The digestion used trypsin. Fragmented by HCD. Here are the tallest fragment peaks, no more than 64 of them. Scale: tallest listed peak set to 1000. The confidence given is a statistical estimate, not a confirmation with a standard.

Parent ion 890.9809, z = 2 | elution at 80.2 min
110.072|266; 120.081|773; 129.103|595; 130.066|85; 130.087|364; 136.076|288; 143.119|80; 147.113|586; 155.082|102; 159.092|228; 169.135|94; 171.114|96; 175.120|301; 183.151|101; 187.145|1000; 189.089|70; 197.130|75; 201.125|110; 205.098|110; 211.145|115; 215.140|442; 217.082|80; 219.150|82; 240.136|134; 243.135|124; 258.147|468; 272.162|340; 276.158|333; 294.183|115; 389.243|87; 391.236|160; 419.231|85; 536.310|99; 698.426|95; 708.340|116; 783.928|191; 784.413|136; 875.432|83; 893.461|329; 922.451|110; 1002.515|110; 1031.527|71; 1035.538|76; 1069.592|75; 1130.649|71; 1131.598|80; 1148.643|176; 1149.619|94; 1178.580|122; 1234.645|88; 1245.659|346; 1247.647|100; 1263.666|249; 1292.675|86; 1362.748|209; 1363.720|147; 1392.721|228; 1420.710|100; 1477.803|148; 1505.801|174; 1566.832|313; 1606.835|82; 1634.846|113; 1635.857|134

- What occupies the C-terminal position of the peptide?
  Lysine (K)

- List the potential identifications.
  TLGFVDLLRDDFIEK
P(correct): 99%
Other contenders: none close

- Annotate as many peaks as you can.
  187.145 (a2) | 120.081 (imm(F)) | 129.103 (y1-H2O) | 147.113 (y1) | 258.147 (y2-H2O) | 215.140 (b2) | 130.087 (y1-NH3) | 1245.659 (b11) | 272.162 (b3) | 276.158 (y2) | 1566.832 (y13) | 1263.666 (y10) | 1392.721 (b12) | 1362.748 (y11) | 783.928 (y13^2) | 1148.643 (y9) | 1505.801 (b13) | 391.236 (a4) | 1635.857 (b14 isotope) | 243.135 (int(IE)) | 1634.846 (b14) | 205.098 (int(GF)) | 922.451 (y7) | 536.310 (y4) | 171.114 (int(LG)) | 389.243 (y3) | 419.231 (b4) | 143.119 (int(LG-CO)) | 1131.598 (y9-NH3) | 1035.538 (y8) | 197.130 (b2-H2O) | 1130.649 (b10)

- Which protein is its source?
  Ribulose bisphosphate carboxylase large chain (rbcL, P11383), residues 342 to 356; number of other genes with the same peptide: 6.

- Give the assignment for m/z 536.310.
  The peak at m/z 536.310 belongs to y4, i.e. the last 4 residues (FIEK), charge 1+.

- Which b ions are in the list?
  b2, b3, b4, b10, b11, b12, b13 and b14.

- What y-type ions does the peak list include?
  y1, y2, y3, y4, y7, y8, y9, y10, y11 and y13.